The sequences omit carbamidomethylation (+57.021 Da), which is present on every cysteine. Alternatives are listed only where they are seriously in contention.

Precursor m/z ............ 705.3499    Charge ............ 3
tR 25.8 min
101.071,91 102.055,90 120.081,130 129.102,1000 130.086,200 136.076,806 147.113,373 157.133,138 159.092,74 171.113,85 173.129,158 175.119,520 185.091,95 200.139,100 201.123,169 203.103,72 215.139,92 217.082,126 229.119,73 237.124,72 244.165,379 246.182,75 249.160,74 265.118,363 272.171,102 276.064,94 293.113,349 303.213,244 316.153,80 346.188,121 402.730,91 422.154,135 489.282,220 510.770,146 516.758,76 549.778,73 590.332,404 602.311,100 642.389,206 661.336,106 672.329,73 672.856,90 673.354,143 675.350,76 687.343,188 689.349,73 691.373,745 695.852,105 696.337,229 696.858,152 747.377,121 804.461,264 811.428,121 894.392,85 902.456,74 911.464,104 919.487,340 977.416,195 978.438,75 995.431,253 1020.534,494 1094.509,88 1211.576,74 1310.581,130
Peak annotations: 175.119 [y1], 303.213 [y2], 489.282 [y4], 590.332 [y5], 691.373 [y6], 346.188 [y6++], 804.461 [y7], 402.730 [y7++], 919.487 [y8], 1020.534 [y9], 510.770 [y9++], 747.377 [y14++], 811.428 [y15++], 911.464 [y17++], 293.113 [b2], 422.154 [b3], 894.392 [b8], 995.431 [b9], 1094.509 [b10], 1310.581 [b12], 673.354 [y6-H2O], 902.456 [y8-NH3], 602.311 [y11-NH3++], 977.416 [b9-H2O], 265.118 [a2], 173.129 [int(TV-CO)], 185.091 [int(TT-H2O)], 200.139 [int(AK)], 201.123 [int(TV)], 203.103 [int(TT)], 215.139 [int(LT)], 217.082 [int(DT)], 229.119 [int(DL)], 316.153 [int(VTD)], 102.055 [imm E], 136.076 [imm Y]
Best hit: YEEAKGDTTVTDLTTGEKR, probability 99%
Modified residues: none | Monoisotopic mass: 2113.0175 Da | Precursor mass error: +4.9 ppm | Share of listed intensity explained: 63% | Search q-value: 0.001 | Neutral mass: 2113.028 Da | Order not shown by the fragments: Y1-E2, G6-T8, G16-E17

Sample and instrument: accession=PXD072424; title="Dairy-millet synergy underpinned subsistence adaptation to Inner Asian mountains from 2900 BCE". The sample: organism: Homo sapiens; material: dental calculus; extract: EDTA demineralization, FASP tryptic digest. The digestion used trypsin. Analysis was carried out on Q Exactive HF.